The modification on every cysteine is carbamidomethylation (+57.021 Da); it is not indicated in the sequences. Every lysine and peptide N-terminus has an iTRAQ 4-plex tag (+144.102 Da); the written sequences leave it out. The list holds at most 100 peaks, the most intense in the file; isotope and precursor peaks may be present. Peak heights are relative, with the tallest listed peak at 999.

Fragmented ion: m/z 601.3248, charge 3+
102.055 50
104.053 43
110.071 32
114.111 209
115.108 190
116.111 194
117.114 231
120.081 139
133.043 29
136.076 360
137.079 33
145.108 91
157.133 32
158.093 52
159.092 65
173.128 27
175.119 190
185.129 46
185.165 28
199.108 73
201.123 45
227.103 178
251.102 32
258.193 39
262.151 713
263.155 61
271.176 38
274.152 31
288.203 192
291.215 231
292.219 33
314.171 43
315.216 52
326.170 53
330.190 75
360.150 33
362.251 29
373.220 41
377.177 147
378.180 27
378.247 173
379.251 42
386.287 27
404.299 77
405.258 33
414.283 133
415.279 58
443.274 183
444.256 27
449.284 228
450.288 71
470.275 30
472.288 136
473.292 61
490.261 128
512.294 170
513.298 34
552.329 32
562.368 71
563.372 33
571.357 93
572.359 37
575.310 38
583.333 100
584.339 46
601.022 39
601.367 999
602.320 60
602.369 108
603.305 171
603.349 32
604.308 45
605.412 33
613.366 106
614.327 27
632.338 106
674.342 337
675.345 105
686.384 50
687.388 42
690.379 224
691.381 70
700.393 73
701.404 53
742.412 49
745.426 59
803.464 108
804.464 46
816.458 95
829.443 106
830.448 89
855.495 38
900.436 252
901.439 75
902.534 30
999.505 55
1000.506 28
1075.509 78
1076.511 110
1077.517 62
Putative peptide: NALCAPEVISLIN[+0.9840]SR [0.99]
Elemental formula: C74[13C]3H132N21[15N]O25S
Theoretical neutral mass: 1800.9526 Da
Precursor error: +0.0 ppm
Intensity explained: 42%
Source protein: FAS-associated factor 2 (Faf2, Q3TDN2)
Order not fixed by the main ion series: N1-A2, P6-E7
Matched peaks:
ion	m/z
Imm-E	102.055
tag reporter	114.111
tag reporter	115.108
tag reporter	116.111
tag reporter	117.114
Imm-C(cam)	133.043
intact tag	145.108
y1-17	158.093
y1	175.119
y2	262.151
y2 iso1	263.155
internal-PEV	326.170
b2	330.190
y3-17	360.150
y3	377.177
y3 iso1	378.180
a3	415.279
b3	443.274
y4	490.261
a4	575.310
b4	603.305
y5	603.349
b4 iso1	604.308
b5	674.342
b5 iso1	675.345
y6	690.379
y6 iso1	691.381
y7	803.464
y7 iso1	804.464
b7	900.436
b7 iso1	901.439
y8	902.534
b8	999.505
b8 iso1	1000.506

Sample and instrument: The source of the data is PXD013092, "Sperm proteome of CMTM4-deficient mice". This sample is of Mus musculus origin. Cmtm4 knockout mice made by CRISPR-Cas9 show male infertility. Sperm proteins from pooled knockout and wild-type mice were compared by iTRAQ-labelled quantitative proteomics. The sample was digested using trypsin. The mass spectrometer used for acquisition was Q Exactive.